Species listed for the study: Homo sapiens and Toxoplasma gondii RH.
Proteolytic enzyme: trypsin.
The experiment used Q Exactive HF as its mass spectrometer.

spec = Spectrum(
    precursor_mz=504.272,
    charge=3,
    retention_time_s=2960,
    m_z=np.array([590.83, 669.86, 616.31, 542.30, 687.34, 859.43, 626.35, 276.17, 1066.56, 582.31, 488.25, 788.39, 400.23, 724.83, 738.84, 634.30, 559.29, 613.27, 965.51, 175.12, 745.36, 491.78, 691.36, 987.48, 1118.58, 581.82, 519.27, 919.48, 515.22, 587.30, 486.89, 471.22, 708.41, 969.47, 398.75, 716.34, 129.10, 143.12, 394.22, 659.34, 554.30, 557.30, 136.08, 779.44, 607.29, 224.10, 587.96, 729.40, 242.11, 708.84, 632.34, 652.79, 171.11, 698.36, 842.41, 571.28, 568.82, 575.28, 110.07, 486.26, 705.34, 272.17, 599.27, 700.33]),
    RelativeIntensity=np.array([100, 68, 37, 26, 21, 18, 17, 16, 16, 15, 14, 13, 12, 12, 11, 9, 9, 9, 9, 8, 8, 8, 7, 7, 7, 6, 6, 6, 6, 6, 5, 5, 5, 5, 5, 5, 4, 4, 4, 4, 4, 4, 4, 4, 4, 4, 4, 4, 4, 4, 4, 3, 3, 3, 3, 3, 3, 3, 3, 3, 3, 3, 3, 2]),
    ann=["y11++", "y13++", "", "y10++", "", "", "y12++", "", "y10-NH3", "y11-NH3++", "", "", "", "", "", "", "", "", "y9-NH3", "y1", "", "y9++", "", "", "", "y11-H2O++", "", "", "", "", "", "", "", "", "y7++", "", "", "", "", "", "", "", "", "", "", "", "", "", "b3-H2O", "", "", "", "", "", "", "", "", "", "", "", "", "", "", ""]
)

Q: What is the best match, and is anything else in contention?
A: ATSAPTGEAPRPSLR, probability 99%

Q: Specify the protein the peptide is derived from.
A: HECT-type E3 ubiquitin transferase (BN1205_050260, A0A0F7UT05, Toxoplasma gondii), residues 2022 to 2036 (other genes whose proteins hold it: 1).

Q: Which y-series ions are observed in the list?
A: y1, y7, y9, y10, y11, y12 and y13.

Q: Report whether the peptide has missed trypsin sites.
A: No missed sites.

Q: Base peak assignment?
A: Ion: y11++. m/z: 590.83. Corresponds to the last 11 residues (PTGEAPRPSLR), charge 2+.